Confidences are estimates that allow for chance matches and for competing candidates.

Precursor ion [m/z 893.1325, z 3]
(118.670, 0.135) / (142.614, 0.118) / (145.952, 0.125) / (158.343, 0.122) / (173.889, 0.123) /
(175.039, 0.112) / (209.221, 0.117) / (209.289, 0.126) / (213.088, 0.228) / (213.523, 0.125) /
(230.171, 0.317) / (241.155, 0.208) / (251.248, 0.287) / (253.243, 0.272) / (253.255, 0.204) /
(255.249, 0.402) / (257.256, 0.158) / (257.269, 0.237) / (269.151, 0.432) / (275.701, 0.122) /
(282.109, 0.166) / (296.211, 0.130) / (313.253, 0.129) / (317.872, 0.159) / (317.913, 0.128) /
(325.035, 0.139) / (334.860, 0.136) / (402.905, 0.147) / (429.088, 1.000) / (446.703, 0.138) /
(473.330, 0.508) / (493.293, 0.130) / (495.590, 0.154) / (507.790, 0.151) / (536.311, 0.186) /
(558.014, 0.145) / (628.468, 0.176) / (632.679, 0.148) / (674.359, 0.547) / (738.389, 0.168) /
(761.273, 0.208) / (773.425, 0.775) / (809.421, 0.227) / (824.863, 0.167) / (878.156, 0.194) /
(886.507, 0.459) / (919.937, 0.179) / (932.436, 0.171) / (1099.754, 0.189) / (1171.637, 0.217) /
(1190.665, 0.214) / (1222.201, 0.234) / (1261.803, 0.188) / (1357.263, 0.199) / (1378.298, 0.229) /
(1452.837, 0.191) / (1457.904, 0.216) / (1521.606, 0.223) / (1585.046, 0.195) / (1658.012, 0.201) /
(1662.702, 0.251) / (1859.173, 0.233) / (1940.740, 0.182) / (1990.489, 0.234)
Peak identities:
- 230.17: cleaved tag
- 536.31: y2
- 674.36: b4
- 738.39: y4
- 773.43: b5
- 809.42: y5
- 886.51: b6
- 1171.64: b9
Rank 1: [+229.1629]-TEVDVIVADVGEPDSLAAMC[+57.0215]K[+229.1629] (90%)
Molecular formula: C109[13C]8H195N25[15N]2O39S2; Intensity explained: 20%; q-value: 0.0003; From protein: Saccharopine dehydrogenase-like oxidoreductase (A0A3Q2GFU3); Protein's organism: Cyprinodon variegatus; Residues whose order the peaks leave open: T1-D4, V7-D9, V10-L16, A18-M19, C20-K21

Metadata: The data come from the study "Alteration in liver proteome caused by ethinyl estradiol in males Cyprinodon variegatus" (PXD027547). The biological material was derived from Cyprinodon variegatus. The study asks how the synthetic estrogen ethinyl estradiol changes the liver proteome of adult male sheepshead minnow. Fish were exposed to 100 ng/L ethinyl estradiol or a DMSO solvent control for 7 days. Five pools per treatment, each of three fish, were labelled in one TMT10-plex set and split into 8 fractions. Peptides were generated by digestion with trypsin. Spectrometer: LTQ Orbitrap Elite.